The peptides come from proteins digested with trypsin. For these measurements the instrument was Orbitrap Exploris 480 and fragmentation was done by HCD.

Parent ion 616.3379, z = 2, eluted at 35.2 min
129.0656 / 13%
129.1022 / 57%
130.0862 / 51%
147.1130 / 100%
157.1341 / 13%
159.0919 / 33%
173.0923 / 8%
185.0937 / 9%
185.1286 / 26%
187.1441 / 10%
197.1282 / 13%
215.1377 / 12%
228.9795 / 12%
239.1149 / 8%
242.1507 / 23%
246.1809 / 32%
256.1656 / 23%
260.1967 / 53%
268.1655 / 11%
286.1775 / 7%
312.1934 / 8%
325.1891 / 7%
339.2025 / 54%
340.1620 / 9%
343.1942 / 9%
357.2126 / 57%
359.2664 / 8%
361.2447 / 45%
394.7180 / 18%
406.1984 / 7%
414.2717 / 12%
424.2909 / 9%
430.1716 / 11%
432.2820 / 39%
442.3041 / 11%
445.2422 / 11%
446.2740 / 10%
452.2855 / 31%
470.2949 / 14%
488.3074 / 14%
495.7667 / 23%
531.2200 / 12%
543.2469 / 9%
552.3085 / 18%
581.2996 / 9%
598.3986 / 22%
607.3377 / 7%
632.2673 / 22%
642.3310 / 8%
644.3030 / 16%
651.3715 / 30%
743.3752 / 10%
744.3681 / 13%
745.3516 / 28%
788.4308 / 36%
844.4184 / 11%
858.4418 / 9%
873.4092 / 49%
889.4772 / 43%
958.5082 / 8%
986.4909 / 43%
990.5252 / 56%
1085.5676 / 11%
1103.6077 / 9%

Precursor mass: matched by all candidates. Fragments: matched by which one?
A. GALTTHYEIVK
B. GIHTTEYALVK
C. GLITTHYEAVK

Option A. b and y ions with a match: 21 for A, 6 for B and 4 for C.

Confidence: 99%
Fragment annotation: b(2) (129.0656) | y(1)-H2O (129.1022) | y(1)-NH3 (130.0862) | y(1) (147.1130) | int. AL-CO (157.1341) | int. AL (185.1286) | int. LT-CO (187.1441) | int. LT-H2O (197.1282) | int. LT (215.1377) | int. TH (239.1149) | b(3) (242.1507) | y(2) (246.1809) | int. ALT-H2O (268.1655) | int. ALT (286.1775) | b(4)-H2O (325.1891) | int. TTH (340.1620) | b(4) (343.1942) | y(3) (359.2664) | y(6)++ (394.7180) | int. YEI (406.1984) | int. HYE (430.1716) | y(7)++ (445.2422) | y(4)-H2O (470.2949) | y(4) (488.3074) | y(8)++ (495.7667) | int. THYE (531.2200) | y(9)++ (552.3085) | b(6) (581.2996) | parent-H2O++ (607.3377) | y(5) (651.3715) | b(7) (744.3681) | y(6) (788.4308) | b(8) (873.4092) | y(7) (889.4772) | b(9) (986.4909) | y(8) (990.5252) | b(10) (1085.5676) | y(9) (1103.6077)